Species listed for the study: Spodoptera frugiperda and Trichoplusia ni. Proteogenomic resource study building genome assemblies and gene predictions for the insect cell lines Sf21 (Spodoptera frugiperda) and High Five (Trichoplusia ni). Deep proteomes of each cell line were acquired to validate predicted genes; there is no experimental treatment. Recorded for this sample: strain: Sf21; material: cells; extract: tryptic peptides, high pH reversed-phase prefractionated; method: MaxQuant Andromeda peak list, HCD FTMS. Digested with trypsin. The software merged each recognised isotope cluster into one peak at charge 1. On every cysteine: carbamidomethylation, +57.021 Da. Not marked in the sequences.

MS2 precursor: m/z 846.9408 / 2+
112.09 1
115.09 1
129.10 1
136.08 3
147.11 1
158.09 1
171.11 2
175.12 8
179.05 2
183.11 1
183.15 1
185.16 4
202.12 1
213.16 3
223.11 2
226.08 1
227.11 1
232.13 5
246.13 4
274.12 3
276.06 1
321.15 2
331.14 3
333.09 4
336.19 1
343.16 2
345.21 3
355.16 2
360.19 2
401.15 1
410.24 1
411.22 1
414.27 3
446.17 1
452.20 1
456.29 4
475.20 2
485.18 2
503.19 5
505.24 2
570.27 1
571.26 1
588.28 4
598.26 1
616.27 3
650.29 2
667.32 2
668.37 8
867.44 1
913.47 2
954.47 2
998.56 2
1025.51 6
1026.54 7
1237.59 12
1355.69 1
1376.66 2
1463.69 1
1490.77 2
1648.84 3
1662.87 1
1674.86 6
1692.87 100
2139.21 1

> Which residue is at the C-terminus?
R = arginine.

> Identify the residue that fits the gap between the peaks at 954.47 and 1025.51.
A gap of 71.04 fits alanine (A), residue mass 71.04.

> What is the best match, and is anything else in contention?
VLSRPDASSLPTMYR, probability 99%

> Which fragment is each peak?
1692.87: p; 1237.59: y11; 668.37: b6; 175.12: y1; 1025.51: y9; 456.29: b4; 185.16: a2; 136.08: Imm-Y; 213.16: b2; 667.32: y5; 650.29: y5-NH3; 321.15: y2-NH3; 913.47: b9; 1376.66: y12-NH3; 954.47: y8; 1463.69: y13-NH3; 158.09: y1-NH3; 867.44: y7; 112.09: Imm-R-NH3; 570.27: y4; 452.20: y3-NH3; 1355.69: b13

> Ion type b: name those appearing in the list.
b2, b4, b6, b9 and b13.